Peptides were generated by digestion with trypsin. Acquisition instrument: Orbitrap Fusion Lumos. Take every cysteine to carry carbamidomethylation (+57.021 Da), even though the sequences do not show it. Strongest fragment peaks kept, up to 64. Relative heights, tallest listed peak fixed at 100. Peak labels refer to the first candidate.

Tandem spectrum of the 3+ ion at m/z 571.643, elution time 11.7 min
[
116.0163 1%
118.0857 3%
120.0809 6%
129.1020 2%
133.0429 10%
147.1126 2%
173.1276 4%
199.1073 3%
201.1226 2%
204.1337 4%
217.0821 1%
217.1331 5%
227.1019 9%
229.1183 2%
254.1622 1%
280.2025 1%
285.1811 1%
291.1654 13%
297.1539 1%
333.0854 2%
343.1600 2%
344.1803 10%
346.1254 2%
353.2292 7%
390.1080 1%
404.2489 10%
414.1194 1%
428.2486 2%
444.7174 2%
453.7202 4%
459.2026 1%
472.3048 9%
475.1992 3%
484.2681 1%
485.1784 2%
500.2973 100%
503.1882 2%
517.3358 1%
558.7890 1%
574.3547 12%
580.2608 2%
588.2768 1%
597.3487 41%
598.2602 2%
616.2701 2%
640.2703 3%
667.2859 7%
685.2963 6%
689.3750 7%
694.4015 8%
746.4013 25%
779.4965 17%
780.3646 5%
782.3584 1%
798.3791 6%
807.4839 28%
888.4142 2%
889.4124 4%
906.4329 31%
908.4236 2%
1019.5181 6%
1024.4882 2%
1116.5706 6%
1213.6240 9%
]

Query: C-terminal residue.
Lysine, symbol K.

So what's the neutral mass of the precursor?
(m/z − 1.00728) × 3 = 1711.907 Da.

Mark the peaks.
147.11 y1 | 204.13 y2 | 291.17 y3 | 404.25 y4 | 517.34 y5 | 574.35 y6 | 689.38 y7 | 746.40 y8 | 906.43 y9 | 453.72 y9++ | 1019.52 y10 | 1116.57 y11 | 558.79 y11++ | 1213.62 y12 | 254.16 b2 | 353.23 b3 | 500.30 b4 | 597.35 b5 | 694.40 b6 | 807.48 b7 | 129.10 y1-H2O | 888.41 y9-H2O | 889.41 y9-NH3 | 444.72 y9-H2O++ | 472.30 a4 | 779.50 a7 | 173.13 int(LS-CO) | 201.12 int(LS) | 333.09 int(CGD) | 343.16 int(GDGL) | 390.11 int(CGDG) | 640.27 int(PPLCGD) | 120.08 imm(F) | 133.04 imm(C(cam))

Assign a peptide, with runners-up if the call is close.
RPVFPPLCGDGLLSGK
Probability correct: 99%

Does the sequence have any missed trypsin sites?
Zero.